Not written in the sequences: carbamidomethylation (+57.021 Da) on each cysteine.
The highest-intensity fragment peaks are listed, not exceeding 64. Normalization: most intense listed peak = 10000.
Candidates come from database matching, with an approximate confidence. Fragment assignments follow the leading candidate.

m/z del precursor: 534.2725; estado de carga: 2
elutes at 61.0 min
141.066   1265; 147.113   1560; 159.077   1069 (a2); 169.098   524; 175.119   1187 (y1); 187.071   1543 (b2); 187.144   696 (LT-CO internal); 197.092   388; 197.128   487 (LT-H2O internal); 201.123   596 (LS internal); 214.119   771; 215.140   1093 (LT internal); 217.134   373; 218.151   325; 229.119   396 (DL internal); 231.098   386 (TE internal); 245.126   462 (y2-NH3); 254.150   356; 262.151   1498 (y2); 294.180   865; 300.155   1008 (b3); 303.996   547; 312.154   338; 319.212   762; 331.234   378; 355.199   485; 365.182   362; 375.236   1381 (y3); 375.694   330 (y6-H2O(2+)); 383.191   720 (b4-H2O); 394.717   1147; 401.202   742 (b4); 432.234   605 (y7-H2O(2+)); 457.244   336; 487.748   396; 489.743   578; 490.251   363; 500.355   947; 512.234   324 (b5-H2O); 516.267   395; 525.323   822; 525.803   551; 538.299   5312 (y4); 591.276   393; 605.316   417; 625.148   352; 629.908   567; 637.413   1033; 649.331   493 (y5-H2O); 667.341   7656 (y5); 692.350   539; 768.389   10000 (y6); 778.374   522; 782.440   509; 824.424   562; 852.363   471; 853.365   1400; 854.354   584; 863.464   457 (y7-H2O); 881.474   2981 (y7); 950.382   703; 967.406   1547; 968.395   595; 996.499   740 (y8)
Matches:
  ADLTEYLSR 0.99
Theoretical neutral mass: 1066.5295 Da
Error: +0.9 ppm
Protein match: Cytochrome b-c1 complex subunit 1, mitochondrial (UQCRC1, P31800)
Protein positions: 214-222
Species: Bos taurus
Precursor neutral mass: 1066.530 Da

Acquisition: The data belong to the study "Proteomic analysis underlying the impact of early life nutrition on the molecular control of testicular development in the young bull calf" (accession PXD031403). The sample analysed here came from Bos taurus. The sample was digested using trypsin. Fragmentation by HCD; spectra measured on Q Exactive.